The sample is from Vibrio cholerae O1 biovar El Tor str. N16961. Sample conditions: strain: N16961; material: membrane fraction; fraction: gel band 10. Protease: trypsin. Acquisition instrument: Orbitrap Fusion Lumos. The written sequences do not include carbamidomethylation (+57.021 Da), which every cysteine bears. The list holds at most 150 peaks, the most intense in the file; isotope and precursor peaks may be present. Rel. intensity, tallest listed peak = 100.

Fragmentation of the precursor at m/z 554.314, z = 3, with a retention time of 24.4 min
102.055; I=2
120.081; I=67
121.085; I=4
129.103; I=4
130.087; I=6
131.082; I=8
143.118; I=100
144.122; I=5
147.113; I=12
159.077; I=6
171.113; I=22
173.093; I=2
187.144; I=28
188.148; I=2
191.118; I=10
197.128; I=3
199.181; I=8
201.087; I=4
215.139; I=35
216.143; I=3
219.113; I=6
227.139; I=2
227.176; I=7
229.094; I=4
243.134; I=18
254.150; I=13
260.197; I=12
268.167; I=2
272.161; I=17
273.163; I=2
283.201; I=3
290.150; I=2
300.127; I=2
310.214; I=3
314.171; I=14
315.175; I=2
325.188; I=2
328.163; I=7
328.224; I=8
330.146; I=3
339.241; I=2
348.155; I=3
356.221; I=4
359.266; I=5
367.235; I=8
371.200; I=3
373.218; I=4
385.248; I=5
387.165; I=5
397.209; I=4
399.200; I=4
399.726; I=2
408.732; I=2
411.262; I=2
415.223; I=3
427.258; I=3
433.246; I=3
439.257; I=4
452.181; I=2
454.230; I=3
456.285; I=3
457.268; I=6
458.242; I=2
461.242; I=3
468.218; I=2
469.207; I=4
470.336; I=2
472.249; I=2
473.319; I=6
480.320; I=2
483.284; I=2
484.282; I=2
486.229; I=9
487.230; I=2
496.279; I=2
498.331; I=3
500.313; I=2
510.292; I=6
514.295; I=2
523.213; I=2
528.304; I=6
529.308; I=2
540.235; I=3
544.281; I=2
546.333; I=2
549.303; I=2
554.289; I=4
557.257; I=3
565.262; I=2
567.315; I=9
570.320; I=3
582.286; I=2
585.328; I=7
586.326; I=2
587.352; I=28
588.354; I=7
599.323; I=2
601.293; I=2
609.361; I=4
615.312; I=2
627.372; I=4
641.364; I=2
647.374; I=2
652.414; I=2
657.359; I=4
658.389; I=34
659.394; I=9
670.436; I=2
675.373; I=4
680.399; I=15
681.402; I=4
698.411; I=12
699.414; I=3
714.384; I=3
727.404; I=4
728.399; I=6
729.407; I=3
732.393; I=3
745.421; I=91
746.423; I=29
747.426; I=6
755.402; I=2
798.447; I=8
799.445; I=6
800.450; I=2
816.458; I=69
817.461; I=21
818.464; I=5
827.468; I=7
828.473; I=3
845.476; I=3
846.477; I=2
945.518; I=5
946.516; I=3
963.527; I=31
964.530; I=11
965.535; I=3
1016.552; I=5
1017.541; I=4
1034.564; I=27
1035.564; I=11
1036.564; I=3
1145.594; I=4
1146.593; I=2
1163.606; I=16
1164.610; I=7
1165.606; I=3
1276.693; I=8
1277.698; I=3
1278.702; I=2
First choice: GITLLEAFASANNVLK, 99%
PTMs: none
Formula: C75H125N19O23
Matched intensity: 87%
Bonds covered: 13 of 15
Protein match: Cell division protein FtsZ (ftsZ, Q9KPH1)
Species: Vibrio cholerae
Neutral mass: 1659.920 Da
Ions assigned:
a(2): 143.118
y(7): 745.421
y(8): 816.458
imm. F: 120.081
IT internal: 215.139
y(6): 658.389
y(9): 963.527
y(7) isotope: 746.423
IT-CO internal: 187.144
y(5): 587.352
y(10): 1034.564
b(2): 171.113
y(8) isotope: 817.461
LE internal: 243.134
b(3): 272.161
y(11): 1163.606
b(7)-H2O: 680.399
LEA internal: 314.171
b(3)-H2O: 254.150
y(2): 260.197
b(7): 698.411
y(1): 147.113
y(9) isotope: 964.530
y(10) isotope: 1035.564
AF-CO internal: 191.118
y(6) isotope: 659.394
b(4)-H2O: 367.235
AS-CO internal: 131.082
y(8)-H2O: 798.447
LL-CO internal: 199.181
ITL internal: 328.224
y(12): 1276.693
LL internal: 227.176
y(11) isotope: 1164.610
b(8)-H2O: 827.468
NNV internal: 328.163
y(5) isotope: 588.354
AF internal: 219.113
AS internal: 159.077
y(8)-H2O isotope: 799.445
y(7) 2nd isotope: 747.426
y(7)-NH3: 728.399
TLLE internal: 457.268
y(1)-NH3: 130.087
b(4): 385.248
a(2) isotope: 144.122
SANN internal: 387.165
y(9)-H2O: 945.518
y(3): 359.266
y(8) 2nd isotope: 818.464
y(10)-H2O: 1016.552
NN internal: 229.094
b(6): 627.372
b(7)-H2O isotope: 681.402
y(1)-H2O: 129.103
b(6)-H2O: 609.361
y(11)-H2O: 1145.594
y(10)-NH3: 1017.541
EA internal: 201.087
ANNV internal: 399.200
y(7)++: 373.218
imm. F isotope: 121.085
LLE internal: 356.221
y(7)-H2O: 727.404
y(9)-H2O isotope: 946.516
y(5)-NH3: 570.320
LLEA internal: 427.258
y(4)-NH3: 456.285
y(12) isotope: 1277.698
IT internal isotope: 216.143
b(8): 845.476
b(5): 498.331
EAF internal: 348.155
y(7)-NH3 isotope: 729.407
y(9) 2nd isotope: 965.535
y(10) 2nd isotope: 1036.564
ITL-H2O internal: 310.214
LEAF internal: 461.242
b(7) isotope: 699.414
b(8)-H2O isotope: 828.473
y(11) 2nd isotope: 1165.606
EAF-H2O internal: 330.146
IT-H2O internal: 197.128
y(11)-H2O isotope: 1146.593
b(5)-H2O: 480.320
y(8)-H2O++: 399.726
a(5): 470.336
IT-CO internal isotope: 188.148
y(8)-H2O 2nd isotope: 800.450
b(3) isotope: 273.163
EA-CO internal: 173.093
AFA internal: 290.150
b(8) isotope: 846.477
LEA internal isotope: 315.175
y(12) 2nd isotope: 1278.702
y(6)-NH3: 641.364
imm. E: 102.055
y(8)++: 408.732